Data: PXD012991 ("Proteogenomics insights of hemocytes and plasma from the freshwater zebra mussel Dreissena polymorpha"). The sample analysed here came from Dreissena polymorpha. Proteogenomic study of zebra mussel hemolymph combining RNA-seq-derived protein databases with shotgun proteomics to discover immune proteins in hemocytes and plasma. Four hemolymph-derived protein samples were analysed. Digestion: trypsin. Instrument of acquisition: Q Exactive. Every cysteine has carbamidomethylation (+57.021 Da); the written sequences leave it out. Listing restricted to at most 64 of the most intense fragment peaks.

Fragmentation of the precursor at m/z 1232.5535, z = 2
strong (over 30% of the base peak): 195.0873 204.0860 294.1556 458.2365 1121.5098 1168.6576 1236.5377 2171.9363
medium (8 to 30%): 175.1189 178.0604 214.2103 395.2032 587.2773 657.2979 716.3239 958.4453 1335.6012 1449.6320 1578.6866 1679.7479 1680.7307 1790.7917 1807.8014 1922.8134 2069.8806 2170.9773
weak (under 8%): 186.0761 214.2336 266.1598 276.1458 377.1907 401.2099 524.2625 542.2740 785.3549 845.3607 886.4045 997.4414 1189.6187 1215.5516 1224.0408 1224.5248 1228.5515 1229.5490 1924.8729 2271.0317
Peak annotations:
195.0873	b2
294.1556	b3
1121.5098	y9
458.2365	y4
1236.5377	y10
395.2032	b4
1922.8134	y16
958.4453	y8
587.2773	y5
1679.7479	y14
657.2979	b6
1449.6320	y12
2069.8806	y17
1807.8014	y15
1335.6012	y11
175.1189	y1
1578.6866	y13
716.3239	y6
1229.5490	b11 iso1
524.2625	b5-H2O
785.3549	b7
845.3607	y7
1228.5515	b11
276.1458	b3-H2O
377.1907	b4-H2O
1224.0408	precursor-NH3 2+
997.4414	b9-H2O
542.2740	b5
886.4045	b8
401.2099	y3
266.1598	a3
Leading candidate: GHVTFDQTENVDYLEEEGPER - 0.99
Chemical formula: C105H154N28O41 | Theoretical neutral mass: 2463.0826 Da | Matched intensity: 70% | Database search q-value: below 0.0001 | Measured neutral mass: 2463.092 Da | Residues whose order the peaks leave open: G1-H2, P19-E20